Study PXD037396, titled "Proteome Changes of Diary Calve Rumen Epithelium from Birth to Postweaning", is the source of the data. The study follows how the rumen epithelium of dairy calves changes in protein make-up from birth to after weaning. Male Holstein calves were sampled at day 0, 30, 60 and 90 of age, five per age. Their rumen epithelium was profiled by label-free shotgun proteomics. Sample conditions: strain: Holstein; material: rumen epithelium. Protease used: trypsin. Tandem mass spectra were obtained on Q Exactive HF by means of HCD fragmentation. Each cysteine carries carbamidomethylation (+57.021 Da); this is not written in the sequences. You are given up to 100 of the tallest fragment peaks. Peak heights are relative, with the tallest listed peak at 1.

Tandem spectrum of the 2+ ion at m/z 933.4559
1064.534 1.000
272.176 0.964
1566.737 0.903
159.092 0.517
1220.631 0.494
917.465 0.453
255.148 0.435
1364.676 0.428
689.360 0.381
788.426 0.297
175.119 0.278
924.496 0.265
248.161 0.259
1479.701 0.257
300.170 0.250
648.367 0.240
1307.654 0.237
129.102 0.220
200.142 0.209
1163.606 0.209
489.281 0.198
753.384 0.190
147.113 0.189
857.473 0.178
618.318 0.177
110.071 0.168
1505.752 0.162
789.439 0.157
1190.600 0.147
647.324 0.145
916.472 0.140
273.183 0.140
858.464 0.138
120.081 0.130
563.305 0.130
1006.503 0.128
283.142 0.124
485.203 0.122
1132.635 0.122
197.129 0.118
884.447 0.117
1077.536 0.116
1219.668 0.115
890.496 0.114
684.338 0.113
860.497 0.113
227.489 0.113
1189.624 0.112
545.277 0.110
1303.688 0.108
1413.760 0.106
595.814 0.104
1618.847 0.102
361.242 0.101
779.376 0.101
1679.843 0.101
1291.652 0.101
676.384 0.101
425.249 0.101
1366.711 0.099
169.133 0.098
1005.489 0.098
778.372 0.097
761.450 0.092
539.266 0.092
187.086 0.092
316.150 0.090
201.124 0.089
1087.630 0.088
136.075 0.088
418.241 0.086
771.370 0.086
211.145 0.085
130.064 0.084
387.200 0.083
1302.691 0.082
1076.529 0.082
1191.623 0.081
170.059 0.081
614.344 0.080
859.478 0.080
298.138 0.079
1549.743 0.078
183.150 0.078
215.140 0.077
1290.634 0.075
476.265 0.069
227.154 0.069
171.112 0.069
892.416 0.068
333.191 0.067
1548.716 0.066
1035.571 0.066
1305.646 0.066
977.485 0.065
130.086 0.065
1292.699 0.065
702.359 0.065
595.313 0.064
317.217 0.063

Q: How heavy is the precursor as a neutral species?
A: The expression (m/z − 1.00728) × 2 evaluates to 1864.897 Da.

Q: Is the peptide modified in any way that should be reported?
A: No, nothing to report.

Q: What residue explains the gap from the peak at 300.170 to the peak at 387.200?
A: The residue matching the gap of 87.030 is serine (S), residue mass 87.032.

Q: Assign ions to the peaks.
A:
y10 1064.53
a2 272.18
y16 1566.74
Imm-W 159.09
y12 1220.63
y9 917.47
y14 1364.68
y7 689.36
y8 788.43
y1 175.12
y15 1479.70
b2 300.17
y13 1307.65
y11 1163.61
y5 489.28
y6 618.32
Imm-F 120.08
y17 1679.84
int(LSD) 316.15
int(LS) 201.12
y4 418.24
b3 387.20
int(LSD-H2O) 298.14
y13-NH3 1290.63
int(VA) 171.11
y16-H2O 1548.72

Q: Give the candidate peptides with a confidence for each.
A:
1. WLSDGSGVFEVAEASGVR: 99%